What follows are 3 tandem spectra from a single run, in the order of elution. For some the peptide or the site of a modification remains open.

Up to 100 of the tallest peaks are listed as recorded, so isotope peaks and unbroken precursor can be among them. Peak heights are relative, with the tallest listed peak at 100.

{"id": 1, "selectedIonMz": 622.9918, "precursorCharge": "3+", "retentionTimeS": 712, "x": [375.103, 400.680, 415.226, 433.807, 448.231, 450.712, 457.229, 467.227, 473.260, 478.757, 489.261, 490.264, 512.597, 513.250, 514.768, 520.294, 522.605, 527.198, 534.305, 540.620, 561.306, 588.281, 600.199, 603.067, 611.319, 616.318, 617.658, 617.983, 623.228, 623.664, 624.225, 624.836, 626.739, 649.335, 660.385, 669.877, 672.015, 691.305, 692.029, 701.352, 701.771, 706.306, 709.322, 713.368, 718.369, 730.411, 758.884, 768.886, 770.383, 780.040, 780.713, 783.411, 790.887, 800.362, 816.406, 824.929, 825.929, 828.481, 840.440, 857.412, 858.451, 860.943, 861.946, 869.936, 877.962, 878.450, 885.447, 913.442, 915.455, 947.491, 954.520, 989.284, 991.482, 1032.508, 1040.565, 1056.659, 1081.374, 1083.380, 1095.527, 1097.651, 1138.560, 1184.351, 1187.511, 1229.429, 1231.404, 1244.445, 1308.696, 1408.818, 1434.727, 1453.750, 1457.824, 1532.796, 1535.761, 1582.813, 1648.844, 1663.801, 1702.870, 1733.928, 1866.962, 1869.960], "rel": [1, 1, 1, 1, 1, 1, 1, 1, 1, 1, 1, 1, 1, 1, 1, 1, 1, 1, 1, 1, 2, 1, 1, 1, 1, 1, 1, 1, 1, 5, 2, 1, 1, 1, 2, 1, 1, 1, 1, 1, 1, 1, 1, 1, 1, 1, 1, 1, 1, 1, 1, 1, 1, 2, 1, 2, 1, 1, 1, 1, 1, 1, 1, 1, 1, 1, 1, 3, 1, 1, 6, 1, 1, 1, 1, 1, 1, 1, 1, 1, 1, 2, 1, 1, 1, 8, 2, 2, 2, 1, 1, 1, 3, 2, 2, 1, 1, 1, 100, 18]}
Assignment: FALTHDDLPQLQHFGK
Posterior probability: 0.90
Other candidates: nothing close
Bond coverage: 10 of 15 | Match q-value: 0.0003 | Organism: Escherichia coli
Matched peaks: 400.680 -> b7++, 457.229 -> b8++, 512.597 -> y13+++, 534.305 -> y9++, 616.318 -> y5+, 649.335 -> y11++, 758.884 -> b13++, 800.362 -> b7+, 816.406 -> y14-NH3++, 824.929 -> y14++, 840.440 -> y7-NH3+, 860.943 -> b15++, 885.447 -> a8+, 913.442 -> b8+, 954.520 -> y8+, 1138.560 -> b10+, 1434.727 -> y12+, 1535.761 -> y13+, 1648.844 -> y14+, 1866.962 -> parent+

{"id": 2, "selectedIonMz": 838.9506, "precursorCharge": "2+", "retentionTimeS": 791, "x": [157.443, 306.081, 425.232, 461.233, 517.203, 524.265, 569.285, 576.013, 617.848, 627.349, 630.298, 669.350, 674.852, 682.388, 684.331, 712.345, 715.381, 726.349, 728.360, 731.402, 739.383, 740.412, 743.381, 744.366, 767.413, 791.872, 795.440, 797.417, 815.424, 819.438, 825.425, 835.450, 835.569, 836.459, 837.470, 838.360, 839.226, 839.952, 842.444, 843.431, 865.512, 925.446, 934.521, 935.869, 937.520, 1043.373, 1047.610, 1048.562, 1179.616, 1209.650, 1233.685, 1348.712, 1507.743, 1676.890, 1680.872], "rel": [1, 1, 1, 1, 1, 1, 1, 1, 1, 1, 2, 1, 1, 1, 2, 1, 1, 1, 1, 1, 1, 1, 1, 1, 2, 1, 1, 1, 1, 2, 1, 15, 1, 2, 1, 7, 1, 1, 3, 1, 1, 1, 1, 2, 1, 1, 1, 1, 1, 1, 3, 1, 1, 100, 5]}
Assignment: SQLDWLVPHQANLR
Posterior probability: 0.90
Other candidates: nothing close
Bond coverage: 7 of 13 | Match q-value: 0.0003 | Organism: Escherichia coli
Matched peaks: 630.298 -> b5+, 674.852 -> y11++, 715.381 -> a6+, 726.349 -> b6-NH3+, 731.402 -> y12++, 743.381 -> b6+, 795.440 -> y13++, 825.425 -> b7-NH3+, 835.450 -> y7+, 836.459 -> y7+ 13C, 837.470 -> y7+ 13C2, 842.444 -> b7+, 934.521 -> y8+, 1047.610 -> y9+, 1233.685 -> y10+, 1348.712 -> y11+, 1676.890 -> parent+

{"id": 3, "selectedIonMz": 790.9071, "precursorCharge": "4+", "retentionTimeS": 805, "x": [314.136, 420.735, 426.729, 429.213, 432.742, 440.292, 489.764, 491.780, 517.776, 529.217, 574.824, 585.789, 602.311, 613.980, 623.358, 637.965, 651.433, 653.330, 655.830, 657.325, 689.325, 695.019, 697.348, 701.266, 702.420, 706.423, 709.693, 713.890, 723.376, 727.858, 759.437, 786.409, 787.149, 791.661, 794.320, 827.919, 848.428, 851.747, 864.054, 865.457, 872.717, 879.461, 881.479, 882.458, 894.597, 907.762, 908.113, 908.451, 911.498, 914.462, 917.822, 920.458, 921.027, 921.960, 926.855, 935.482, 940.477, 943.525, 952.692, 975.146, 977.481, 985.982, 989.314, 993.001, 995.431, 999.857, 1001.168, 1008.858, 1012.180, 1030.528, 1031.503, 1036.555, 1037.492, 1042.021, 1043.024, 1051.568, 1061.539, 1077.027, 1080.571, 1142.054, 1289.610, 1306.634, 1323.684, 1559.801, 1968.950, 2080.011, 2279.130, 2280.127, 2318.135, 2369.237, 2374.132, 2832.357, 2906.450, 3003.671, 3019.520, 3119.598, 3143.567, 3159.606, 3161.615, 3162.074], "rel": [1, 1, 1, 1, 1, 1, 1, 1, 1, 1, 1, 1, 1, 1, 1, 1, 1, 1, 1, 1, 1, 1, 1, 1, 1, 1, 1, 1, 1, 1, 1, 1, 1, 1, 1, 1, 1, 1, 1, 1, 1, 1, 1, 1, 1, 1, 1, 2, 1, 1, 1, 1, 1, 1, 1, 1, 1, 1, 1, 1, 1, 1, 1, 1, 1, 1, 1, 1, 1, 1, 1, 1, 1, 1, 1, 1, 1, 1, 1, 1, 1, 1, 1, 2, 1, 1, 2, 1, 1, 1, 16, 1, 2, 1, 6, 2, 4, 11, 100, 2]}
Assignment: [+42.0106]-VLGKPQTDPTLEWFLSHC[+57.0215]HIHKYPSK
Posterior probability: 0.55
Other candidates: nothing close
Matched peaks: 440.292 -> b4+, 489.764 -> b9++, 613.980 -> y14+++, 697.348 -> y11++, 786.409 -> parent-H2O++++, 827.919 -> b14++, 881.479 -> b8+, 907.762 -> y22+++, 920.458 -> y14++, 1289.610 -> y10-NH3+, 1306.634 -> y10+, 1968.950 -> y15+, 2832.357 -> y23-NH3+, 2906.450 -> y24+, 3019.520 -> y25+

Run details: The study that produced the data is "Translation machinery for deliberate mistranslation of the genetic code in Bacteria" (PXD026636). In terms of species, the sample is from Escherichia coli. The study examines whether an unusual prolyl-tRNA synthetase isoform (ProRSx) and its tRNA (tRNAProA), found mainly in plant-pathogenic Streptomyces, let cells read GCU alanine codons as proline. A GFP-mCherry reporter protein was purified from Escherichia coli and analysed by mass spectrometry to detect Ala→Pro substitutions. Affinity-purified GFP-mCherry from E. coli; reduction, alkylation, trypsin and chymotrypsin digestion; nanoElute nanoLC on 15 cm C18 column, 21 min gradient; timsTOF Pro with trapped ion mobility. Experimental condition: material: affinity-purified GFP-mCherry reporter protein; extract: trypsin and chymotrypsin digest. Proteins were subjected to digestion with trypsin. Tandem mass spectra were obtained on timsTOF Pro.